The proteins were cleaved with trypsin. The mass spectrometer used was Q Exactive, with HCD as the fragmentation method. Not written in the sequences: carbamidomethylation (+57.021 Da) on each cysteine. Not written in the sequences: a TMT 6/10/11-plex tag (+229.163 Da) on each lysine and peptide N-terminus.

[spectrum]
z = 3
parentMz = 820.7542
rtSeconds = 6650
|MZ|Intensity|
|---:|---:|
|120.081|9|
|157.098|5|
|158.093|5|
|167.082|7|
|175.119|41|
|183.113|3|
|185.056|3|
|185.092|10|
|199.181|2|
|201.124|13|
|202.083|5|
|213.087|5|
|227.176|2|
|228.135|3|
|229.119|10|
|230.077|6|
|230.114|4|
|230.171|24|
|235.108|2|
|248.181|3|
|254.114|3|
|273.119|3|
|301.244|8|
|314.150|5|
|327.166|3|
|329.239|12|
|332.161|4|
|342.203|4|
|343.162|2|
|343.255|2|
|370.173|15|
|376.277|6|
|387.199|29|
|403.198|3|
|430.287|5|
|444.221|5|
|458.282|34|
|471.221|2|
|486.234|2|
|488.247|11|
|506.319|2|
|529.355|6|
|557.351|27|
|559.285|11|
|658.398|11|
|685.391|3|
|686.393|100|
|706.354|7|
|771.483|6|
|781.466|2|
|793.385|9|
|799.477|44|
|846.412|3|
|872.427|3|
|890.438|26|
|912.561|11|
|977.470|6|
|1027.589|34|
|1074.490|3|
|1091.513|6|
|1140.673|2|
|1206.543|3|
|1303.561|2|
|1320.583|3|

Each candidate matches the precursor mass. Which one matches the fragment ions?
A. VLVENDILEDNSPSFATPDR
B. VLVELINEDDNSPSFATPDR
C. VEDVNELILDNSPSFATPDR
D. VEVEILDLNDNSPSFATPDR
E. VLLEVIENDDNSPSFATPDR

VEVEILDLNDNSPSFATPDR, labeled D. b and y ions matched in the spectrum: 11 for A, 11 for B, 12 for C, 19 for D and 11 for E.

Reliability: almost certain
Peak labels: {"120.081": "immonium F", "157.098": "internal SP-CO", "158.093": "y1-NH3", "167.082": "internal SP-H2O", "175.119": "y1", "185.092": "internal SP", "199.181": "internal IL-CO", "201.124": "internal EV-CO", "202.083": "internal NS", "213.087": "internal PD", "227.176": "internal IL", "228.135": "internal LN", "229.119": "internal EV", "230.077": "internal ND", "230.171": "whole tag", "235.108": "internal SF", "273.119": "y2-NH3", "301.244": "a1", "314.150": "internal PSF-H2O", "329.239": "b1", "332.161": "internal PSF", "342.203": "internal VEI", "343.162": "internal DLN", "370.173": "y3-NH3", "387.199": "y3", "403.198": "internal PSFA", "430.287": "a2", "458.282": "b2", "471.221": "y4-NH3", "488.247": "y4", "529.355": "a3", "557.351": "b3", "559.285": "y5", "658.398": "a4", "686.393": "b4", "706.354": "y6", "771.483": "a5", "781.466": "b5-H2O", "793.385": "y7", "799.477": "b5", "872.427": "y8-H2O", "890.438": "y8", "912.561": "b6", "977.470": "y9", "1027.589": "b7", "1074.490": "y10-NH3", "1091.513": "y10", "1140.673": "b8", "1206.543": "y11", "1303.561": "y12-NH3", "1320.583": "y12"}